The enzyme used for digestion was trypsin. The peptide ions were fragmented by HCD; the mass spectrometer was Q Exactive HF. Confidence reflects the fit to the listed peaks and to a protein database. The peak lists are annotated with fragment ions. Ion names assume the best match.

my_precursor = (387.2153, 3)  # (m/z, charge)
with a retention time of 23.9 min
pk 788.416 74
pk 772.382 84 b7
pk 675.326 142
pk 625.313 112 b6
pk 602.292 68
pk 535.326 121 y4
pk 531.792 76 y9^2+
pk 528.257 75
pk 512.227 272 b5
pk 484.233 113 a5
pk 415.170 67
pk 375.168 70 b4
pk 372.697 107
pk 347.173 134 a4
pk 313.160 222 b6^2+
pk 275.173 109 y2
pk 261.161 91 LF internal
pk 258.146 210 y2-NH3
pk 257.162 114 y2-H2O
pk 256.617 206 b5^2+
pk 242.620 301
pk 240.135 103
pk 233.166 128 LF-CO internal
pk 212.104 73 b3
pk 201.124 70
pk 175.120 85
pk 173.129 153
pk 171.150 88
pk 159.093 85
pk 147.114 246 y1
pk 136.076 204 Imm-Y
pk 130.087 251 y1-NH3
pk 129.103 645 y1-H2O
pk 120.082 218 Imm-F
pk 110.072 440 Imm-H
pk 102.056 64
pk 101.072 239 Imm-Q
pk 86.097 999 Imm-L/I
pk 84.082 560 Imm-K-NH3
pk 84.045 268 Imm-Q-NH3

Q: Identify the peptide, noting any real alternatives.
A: PGGYHLFIQK
Probability correct: 99%

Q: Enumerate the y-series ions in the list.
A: y1, y2, y4 and y9.

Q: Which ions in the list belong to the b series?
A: b3, b4, b5, b6 and b7.

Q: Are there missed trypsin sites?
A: No missed cleavages.

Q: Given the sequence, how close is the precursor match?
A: Using the theoretical m/z of 387.2135, one obtains an error of +4.7 ppm.